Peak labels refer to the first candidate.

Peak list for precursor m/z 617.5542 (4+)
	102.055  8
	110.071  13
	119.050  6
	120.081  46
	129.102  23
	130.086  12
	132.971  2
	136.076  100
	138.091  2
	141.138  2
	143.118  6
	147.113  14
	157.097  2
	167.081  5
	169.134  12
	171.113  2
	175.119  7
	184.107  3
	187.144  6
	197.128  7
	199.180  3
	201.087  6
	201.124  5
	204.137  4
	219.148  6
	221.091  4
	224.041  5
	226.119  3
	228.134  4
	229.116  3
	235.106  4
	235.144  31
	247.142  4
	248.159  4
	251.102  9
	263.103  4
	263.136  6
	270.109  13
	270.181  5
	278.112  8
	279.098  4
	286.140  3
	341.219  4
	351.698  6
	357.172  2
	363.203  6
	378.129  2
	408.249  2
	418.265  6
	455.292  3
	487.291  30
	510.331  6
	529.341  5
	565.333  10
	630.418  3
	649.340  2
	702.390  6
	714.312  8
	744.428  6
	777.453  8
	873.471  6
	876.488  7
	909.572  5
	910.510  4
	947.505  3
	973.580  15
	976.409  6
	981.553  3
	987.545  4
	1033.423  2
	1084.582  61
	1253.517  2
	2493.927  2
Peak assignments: 147.113: y1, 248.159: y2, 418.265: y4, 565.333: y5, 702.390: y6, 351.698: y6(2+), 408.249: y7(2+), 1084.582: y10, 129.102: y1-H2O, 130.086: y1-NH3, 201.124: y4-NH3(2+), 714.312: b6-NH3, 357.172: b6-H2O(2+), 976.409: b8-NH3, 1253.517: b11-NH3, 143.118: int. GI-CO, 171.113: int. GI, 221.091: int. YG, 228.134: int. GGI, 229.116: int. LD, 235.106: int. DF-CO, 251.102: int. DY-CO, 263.103: int. DF, 270.109: int. PGD, 278.112: int. YGG, 279.098: int. DY, 286.140: int. GDL, 378.129: int. DFD, 110.071: H immonium, 120.081: F immonium, 136.076: Y immonium
Proposed sequence: QMDKLDFDYGGIPGDLHFGLTK
ID confidence: 0.90
Other contenders: none found
Modified residues: none
Formula: C112H167N27O34S
Calculated monoisotopic mass: 2466.1889 Da
Share of listed intensity explained: 60%
Backbone bonds with an ion: 7 of 21
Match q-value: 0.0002
Observed mass: 2466.188 Da

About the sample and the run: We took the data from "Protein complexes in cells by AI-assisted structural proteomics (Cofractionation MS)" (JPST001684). Origin (species): Bacillus subtilis subsp. subtilis str. 168. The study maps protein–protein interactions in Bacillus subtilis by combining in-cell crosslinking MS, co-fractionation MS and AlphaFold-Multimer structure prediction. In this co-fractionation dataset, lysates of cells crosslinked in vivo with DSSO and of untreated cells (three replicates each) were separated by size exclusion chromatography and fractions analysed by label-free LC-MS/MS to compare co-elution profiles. Conditions of this sample: strain: 168. Protease for the digest: trypsin. Tandem mass spectra were obtained on Q Exactive.